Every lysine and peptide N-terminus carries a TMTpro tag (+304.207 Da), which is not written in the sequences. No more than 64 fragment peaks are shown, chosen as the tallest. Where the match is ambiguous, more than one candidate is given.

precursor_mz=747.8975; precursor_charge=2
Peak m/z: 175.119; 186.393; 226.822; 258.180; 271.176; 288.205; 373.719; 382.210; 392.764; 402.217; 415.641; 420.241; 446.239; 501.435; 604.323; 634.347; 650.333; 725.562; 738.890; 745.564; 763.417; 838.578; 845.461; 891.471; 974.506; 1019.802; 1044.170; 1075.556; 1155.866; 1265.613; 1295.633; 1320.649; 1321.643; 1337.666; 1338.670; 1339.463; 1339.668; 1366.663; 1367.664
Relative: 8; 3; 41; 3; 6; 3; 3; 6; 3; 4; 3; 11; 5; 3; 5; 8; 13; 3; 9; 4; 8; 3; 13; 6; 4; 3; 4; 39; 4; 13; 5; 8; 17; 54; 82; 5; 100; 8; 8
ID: DTELQGQMLR 0.99
Modified residues: only the fixed ones; Error: -1.9 ppm; Cleavages seen: 7 of 9; From protein: Uncharacterized protein (Bd0413, Q6MQP7); Residues: 223-232; Precursor neutral mass: 1493.780 Da; Order taken from the database: G6-M8
Fragment ions: y1 (175.119) | y2-NH3 (271.176) | y2 (288.205) | y3-NH3 (402.217) | b1 (420.241) | y5 (604.323) | b3 (650.333) | p-H2O^2 (738.890) | b4 (763.417) | y7 (845.461) | b5 (891.471) | y8 (974.506) | y9 (1075.556)

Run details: The sample is from Bdellovibrio bacteriovorus HD100. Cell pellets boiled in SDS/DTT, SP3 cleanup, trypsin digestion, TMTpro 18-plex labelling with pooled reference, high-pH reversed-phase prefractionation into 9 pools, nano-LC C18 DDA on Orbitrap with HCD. Experimental condition: strain: HD100 and K-12 MG1655; material: cell pellet; genotype: wild type; medium: Ca/HEPES buffer. Enzymatic digestion was performed using trypsin. Spectra were acquired on Orbitrap Fusion Lumos.